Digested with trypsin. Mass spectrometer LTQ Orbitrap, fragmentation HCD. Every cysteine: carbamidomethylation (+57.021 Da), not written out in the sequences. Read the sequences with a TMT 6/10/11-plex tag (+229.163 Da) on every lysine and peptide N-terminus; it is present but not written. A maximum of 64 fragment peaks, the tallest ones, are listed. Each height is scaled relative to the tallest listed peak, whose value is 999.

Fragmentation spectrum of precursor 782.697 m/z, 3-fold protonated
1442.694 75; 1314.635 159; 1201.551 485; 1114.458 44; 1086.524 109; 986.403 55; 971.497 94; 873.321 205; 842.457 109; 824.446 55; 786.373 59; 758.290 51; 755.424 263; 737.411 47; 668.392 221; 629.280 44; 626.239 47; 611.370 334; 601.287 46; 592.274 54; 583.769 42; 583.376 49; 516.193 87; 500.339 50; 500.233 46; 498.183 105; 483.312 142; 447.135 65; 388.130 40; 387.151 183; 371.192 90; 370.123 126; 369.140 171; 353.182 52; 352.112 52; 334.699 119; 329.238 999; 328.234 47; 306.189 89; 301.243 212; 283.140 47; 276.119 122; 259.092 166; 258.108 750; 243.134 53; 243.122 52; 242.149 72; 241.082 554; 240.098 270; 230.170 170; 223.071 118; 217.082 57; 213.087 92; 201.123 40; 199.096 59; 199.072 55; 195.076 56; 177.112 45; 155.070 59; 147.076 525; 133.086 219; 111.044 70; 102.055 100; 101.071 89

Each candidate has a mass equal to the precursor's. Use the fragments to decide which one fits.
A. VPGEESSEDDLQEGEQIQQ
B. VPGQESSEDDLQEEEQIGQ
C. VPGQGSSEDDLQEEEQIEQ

(C)
Matching b and y ions: 3 for A, 4 for B and 13 for C.

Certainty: 99%
Labelled peaks: 147.08 -> y1; 276.12 -> y2; 329.24 -> b1; 483.31 -> b3; 611.37 -> b4; 668.39 -> b5; 755.42 -> b6; 842.46 -> b7; 971.50 -> b8; 1086.52 -> b9; 1201.55 -> b10; 1314.64 -> b11; 1442.69 -> b12; 258.11 -> y2-H2O; 259.09 -> y2-NH3; 371.19 -> y3-H2O; 500.23 -> y4-NH3; 629.28 -> y5-NH3; 737.41 -> b6-H2O; 824.45 -> b7-H2O; 301.24 -> a1; 583.38 -> a4; 199.07 -> SE-H2O internal; 217.08 -> SE internal; 242.15 -> LQ internal; 243.13 -> IE internal; 283.14 -> PGQ internal; 369.14 -> QEE-H2O internal; 387.15 -> QEE internal; 447.14 -> SEDD internal; 516.19 -> QEEE internal; 101.07 -> immonium Q; 102.06 -> immonium E; 230.17 -> intact tag